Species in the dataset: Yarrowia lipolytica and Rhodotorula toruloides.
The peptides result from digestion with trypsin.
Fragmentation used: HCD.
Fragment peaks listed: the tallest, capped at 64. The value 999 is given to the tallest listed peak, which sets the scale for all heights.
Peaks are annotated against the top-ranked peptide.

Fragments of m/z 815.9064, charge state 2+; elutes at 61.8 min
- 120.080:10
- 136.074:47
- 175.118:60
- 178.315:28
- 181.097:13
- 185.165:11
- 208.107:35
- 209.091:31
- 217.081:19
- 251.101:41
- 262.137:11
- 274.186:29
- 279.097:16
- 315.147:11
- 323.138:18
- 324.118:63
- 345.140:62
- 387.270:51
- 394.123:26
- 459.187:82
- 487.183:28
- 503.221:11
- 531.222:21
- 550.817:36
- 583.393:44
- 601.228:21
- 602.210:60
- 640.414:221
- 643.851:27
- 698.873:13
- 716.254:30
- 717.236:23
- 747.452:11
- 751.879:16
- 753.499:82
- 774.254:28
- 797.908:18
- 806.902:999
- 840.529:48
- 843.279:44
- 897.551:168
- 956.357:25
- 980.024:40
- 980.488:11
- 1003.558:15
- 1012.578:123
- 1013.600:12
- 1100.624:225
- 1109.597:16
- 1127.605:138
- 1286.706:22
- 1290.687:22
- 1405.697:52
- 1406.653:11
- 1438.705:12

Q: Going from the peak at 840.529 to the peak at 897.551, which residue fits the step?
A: The spacing comes out at 57.022. That corresponds to glycine (G), residue mass 57.021.

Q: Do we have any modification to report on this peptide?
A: Nope.

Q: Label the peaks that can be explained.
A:
y1 +R: 175.118
y2 +V: 274.186
y3 +L: 387.270
y5 +PV: 583.393
y6 +G: 640.414
y7 +I: 753.499
y8 +S: 840.529
y9 +G: 897.551
y10 +D: 1012.578
y11 +D: 1127.605
y13 +DY: 1405.697
y14++ +P: 751.879
y11-H2O: 1109.597
b2-H2O: 208.107
b2-NH3: 209.091
b3-H2O: 323.138
b3-NH3: 324.118
b4-NH3: 487.183
b5-H2O: 601.228
b5-NH3: 602.210
b6-H2O: 716.254
b6-NH3: 717.236
b7-NH3: 774.254
prec-H2O++: 806.902
int(DY-CO): 251.101
int(DY): 279.097
int(DYD): 394.123
Y immonium: 136.074

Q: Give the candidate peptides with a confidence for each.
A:
- QPDYDDGSIGPVLVR - 99%

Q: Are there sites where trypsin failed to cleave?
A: None present.

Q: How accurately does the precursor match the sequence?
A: Calculated m/z 815.9072 implies an error of -1.0 ppm.

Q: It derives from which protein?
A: Peroxidase (FGENESH: predicted gene_14.50, A0A0K3CLV3, Rhodotorula toruloides), residues 32 to 46 (not unique: other genes encoding it, 3).